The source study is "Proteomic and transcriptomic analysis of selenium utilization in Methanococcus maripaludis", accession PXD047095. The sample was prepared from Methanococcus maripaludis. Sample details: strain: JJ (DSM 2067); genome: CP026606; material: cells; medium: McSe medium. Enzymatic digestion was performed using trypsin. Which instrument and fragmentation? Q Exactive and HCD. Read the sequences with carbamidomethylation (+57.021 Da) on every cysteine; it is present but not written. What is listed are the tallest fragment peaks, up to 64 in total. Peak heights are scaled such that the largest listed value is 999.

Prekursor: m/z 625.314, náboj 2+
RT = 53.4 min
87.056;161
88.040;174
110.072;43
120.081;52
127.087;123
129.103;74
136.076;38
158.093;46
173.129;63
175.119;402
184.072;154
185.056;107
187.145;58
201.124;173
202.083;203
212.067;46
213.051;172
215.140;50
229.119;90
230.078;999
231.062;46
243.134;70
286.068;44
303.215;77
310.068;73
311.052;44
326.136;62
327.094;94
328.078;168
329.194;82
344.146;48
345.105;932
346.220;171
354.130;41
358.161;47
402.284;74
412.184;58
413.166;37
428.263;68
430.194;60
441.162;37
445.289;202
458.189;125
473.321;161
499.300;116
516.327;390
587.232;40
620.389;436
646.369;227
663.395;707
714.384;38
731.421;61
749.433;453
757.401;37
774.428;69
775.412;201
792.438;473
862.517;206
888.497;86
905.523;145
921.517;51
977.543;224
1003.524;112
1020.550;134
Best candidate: NDDLEFAVK[+43.0058]R
Probability: 90%
Elemental formula: C53H84N16O19 | Share of listed intensity explained: 72% | Order not shown by the fragments: N1-D2
Fragment matches:
mz,ion
175.12,y1 +R
346.22,y2 +K[+43.0058]
445.29,y3 +V
516.33,y4 +A
663.40,y5 +F
792.44,y6 +E
905.52,y7 +L
1020.55,y8 +D
230.08,b2 +ND
345.11,b3 +D
458.19,b4 +L
587.23,b5 +E
158.09,y1-NH3
329.19,y2-NH3
428.26,y3-NH3
499.30,y4-NH3
646.37,y5-NH3
774.43,y6-H2O
775.41,y6-NH3
888.50,y7-NH3
1003.52,y8-NH3
212.07,b2-H2O
213.05,b2-NH3
327.09,b3-H2O
328.08,b3-NH3
441.16,b4-NH3
87.06,a1
202.08,a2
430.19,a4
201.12,int DL-CO
215.14,int LE-CO
229.12,int DL
231.06,int DD
243.13,int LE
344.15,int DDL
358.16,int DLE
88.04,immonium D
120.08,immonium F